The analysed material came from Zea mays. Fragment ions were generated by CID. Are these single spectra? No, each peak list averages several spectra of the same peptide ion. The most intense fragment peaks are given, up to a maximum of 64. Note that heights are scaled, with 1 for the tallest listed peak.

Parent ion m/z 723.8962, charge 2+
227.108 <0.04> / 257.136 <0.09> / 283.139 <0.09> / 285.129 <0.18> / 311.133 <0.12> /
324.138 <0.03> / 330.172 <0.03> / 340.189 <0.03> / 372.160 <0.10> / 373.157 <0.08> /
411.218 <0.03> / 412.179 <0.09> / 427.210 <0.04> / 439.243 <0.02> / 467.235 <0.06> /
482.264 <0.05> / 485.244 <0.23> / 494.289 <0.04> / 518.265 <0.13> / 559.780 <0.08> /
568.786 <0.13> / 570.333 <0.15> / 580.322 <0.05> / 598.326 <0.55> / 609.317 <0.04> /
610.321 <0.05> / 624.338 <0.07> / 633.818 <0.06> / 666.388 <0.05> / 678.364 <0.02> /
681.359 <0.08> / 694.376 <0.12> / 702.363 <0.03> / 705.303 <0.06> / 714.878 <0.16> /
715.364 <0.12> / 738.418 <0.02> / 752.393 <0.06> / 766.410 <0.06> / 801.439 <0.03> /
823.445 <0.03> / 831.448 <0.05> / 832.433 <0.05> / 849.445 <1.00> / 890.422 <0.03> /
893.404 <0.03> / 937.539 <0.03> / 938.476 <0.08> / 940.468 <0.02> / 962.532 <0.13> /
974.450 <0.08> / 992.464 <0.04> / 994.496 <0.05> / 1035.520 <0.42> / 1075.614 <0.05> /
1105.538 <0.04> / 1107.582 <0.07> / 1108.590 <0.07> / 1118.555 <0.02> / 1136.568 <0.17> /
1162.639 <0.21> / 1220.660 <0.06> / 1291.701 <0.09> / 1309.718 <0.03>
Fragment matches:
mz,ion
227.11,y2 +AH
340.19,y3 +L
624.34,y7
681.36,y8 +G
752.39,y9 +A
849.45,y10 +P
962.53,y11 +L
1075.61,y12 +L
1162.64,y13 +S
1309.72,y14 +F
285.13,b2 +HF
372.16,b3 +S
485.24,b4 +L
598.33,b5 +L
766.41,b7 +PA
823.45,b8 +G
994.50,b11 +GGG
1107.58,b12 +I
1220.66,b13 +L
1291.70,b14 +A
467.24,b4-H2O
580.32,b5-H2O
257.14,a2
570.33,a5
738.42,a7
714.88,parent-H2O 2+
715.36,parent-NH3 2+
283.14,int(PAGG)
1108.59,b12 13C
Ranking: {"HFSLLPAGGGGILAH": "99%"}
Modifications: none
Formula: C67H103N19O17
Share of listed intensity explained: 62%
Bonds covered: 12 of 14
Stretches of unproven order: none